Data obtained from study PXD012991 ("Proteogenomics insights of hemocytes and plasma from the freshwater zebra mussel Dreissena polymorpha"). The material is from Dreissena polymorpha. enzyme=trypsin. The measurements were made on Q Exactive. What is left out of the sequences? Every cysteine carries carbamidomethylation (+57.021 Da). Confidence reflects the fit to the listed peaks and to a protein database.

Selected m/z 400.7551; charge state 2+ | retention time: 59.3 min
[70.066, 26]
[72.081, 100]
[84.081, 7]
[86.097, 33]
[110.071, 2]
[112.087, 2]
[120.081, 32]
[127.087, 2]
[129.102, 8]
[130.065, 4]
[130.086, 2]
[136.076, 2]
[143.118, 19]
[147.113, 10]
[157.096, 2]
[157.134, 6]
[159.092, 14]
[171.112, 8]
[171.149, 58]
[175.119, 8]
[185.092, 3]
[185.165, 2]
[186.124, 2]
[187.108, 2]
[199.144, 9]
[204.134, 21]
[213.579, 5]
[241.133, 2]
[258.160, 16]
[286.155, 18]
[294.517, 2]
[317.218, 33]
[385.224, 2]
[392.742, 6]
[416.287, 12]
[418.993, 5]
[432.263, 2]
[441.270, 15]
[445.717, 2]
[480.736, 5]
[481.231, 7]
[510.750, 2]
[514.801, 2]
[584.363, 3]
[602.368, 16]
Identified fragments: 72.081 immonium V | 84.081 immonium K-17 | 86.097 immonium L/I | 129.102 y1-18 | 130.086 y1-17 | 143.118 LG-28 internal | 147.113 y1 | 159.092 immonium W | 171.112 LG internal | 171.149 a2 | 186.124 y2-18 | 187.108 y2-17 | 199.144 b2 | 204.134 y2 | 258.160 VW-28 internal | 286.155 VW internal | 317.218 y3 | 385.224 b3 | 416.287 y4 | 602.368 y5
ID: VVWVLGK (prob. 99%)
PTMs: none
Chemical formula: C40H65N9O8
Precursor error: +0.0 ppm
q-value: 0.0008
Protein: Transglutaminase-like domain-containing protein (DPMN_169876, A0A9D4DXB5)
Observed mass: 799.496 Da
Order not fixed by the main ion series: none